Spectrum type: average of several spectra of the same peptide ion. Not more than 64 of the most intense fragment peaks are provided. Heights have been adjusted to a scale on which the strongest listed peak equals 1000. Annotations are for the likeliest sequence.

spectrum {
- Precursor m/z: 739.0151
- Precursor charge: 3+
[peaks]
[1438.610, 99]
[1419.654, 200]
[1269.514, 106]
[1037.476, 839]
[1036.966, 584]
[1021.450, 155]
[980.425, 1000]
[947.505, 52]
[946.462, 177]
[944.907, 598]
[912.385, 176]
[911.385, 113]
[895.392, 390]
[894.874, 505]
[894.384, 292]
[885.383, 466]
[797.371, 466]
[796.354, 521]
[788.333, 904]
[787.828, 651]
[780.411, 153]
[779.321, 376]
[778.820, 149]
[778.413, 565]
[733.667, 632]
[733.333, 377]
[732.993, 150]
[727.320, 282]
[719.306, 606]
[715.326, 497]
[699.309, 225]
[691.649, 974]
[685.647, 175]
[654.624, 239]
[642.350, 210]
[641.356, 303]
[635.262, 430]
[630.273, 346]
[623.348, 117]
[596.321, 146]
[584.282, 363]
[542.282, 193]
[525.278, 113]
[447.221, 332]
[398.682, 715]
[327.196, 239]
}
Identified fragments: y5 (447.221) | y6 (584.282) | y7 (699.309) | y8 (796.354) | y8++ (398.682) | y9 (911.385) | y12 (1269.514) | y12++ (635.262) | y14++ (719.306) | y15++ (787.828) | y17++ (894.384) | y18++ (944.907) | y19++ (980.425) | y20++ (1036.966) | y20+++ (691.649) | y21+++ (715.326) | b4 (327.196) | b6 (542.282) | b7 (641.356) | b8 (778.413) | b14 (1419.654) | y8-NH3 (779.321) | y15-H2O++ (778.820) | y17-H2O++ (885.383) | b7-H2O (623.348) | prec-H2O+++ (732.993) | prec-NH3+++ (733.333) | b7 isotope (642.350) | prec-NH3+++ isotope (733.667) | y15++ isotope (788.333) | y8 isotope (797.371) | y17++ isotope (894.874) | y20++ isotope (1037.476)
Proposed sequence: AALATNVHPAPC(cam)TDPDHGAGSR (0.99)
Formula: C91H143N31O32S | Bonds covered: 14 of 21 | Order not fixed by the main ion series: P9-A10, P11-T13, G18-R22

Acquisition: Species: Zea mays. The data were collected using CID fragmentation.